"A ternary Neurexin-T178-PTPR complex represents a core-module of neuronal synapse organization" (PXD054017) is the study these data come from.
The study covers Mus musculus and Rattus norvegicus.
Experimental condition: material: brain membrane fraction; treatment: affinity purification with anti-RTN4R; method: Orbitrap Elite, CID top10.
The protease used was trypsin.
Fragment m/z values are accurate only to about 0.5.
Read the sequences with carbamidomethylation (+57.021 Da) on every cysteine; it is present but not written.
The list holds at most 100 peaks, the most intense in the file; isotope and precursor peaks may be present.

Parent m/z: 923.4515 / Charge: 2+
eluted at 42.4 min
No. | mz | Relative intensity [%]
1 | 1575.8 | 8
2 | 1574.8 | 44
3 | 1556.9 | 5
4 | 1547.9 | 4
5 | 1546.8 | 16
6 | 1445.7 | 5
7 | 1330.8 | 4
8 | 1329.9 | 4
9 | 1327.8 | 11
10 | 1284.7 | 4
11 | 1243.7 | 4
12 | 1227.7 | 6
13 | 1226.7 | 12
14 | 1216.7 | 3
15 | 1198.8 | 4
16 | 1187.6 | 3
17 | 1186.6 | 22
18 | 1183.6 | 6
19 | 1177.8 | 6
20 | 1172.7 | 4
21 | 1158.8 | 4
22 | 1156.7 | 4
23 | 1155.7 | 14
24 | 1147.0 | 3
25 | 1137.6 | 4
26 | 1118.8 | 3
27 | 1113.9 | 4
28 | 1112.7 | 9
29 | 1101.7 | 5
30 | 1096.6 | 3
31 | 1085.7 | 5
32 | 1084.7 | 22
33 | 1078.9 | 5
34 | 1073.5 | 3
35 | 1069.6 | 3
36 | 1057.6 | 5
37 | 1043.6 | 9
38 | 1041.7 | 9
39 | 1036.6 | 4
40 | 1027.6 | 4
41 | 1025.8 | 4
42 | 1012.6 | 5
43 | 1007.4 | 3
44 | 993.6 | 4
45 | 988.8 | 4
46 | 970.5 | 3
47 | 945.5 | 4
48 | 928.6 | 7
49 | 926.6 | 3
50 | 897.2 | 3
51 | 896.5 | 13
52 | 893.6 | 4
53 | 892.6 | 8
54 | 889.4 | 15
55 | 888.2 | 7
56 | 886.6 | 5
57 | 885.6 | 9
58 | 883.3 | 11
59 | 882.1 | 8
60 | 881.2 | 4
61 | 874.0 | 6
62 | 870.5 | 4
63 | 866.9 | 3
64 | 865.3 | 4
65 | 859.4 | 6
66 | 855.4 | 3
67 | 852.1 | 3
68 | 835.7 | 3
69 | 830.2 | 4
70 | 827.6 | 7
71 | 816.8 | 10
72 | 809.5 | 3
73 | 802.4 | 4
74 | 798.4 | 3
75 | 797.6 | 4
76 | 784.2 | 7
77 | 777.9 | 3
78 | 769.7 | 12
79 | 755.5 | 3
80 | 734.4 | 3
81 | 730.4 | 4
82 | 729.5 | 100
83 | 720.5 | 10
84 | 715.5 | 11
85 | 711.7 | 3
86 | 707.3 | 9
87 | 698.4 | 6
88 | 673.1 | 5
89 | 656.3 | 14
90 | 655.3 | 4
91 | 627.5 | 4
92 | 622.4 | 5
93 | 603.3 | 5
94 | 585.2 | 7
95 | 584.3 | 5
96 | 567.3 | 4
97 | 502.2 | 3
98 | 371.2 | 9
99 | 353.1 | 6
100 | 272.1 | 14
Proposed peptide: [Formyl]-STGDITAAGVTEASREPR
Match probability: 80%
Other candidates: none close
Observed mass: 1844.888 Da
Peak annotations:
* 272.1 = y2 +PR
* 715.5 = y6
* 945.5 = y8 +TE
* 1101.7 = y10 +GV
* 1172.7 = y11 +A
* 1243.7 = y12 +A
* 729.5 = y14(2+) +IT
* 502.2 = b5
* 603.3 = b6 +T
* 802.4 = b9 +AAG
* 1445.7 = b15
* 1574.8 = b16 +E
* 698.4 = y6-17
* 928.6 = y8-17
* 1027.6 = y9-17
* 1084.7 = y10-17
* 1155.7 = y11-17
* 1226.7 = y12-17
* 1327.8 = y13-17
* 720.5 = y14-18(2+)
* 371.2 = b4-18
* 585.2 = b6-18
* 656.3 = b7-18
* 883.3 = b10-18
* 1556.9 = b16-18
* 1546.8 = a16
* 1085.7 = y10-17 iso1
* 1156.7 = y11-17 iso1
* 1227.7 = y12-17 iso1
* 1575.8 = b16 iso1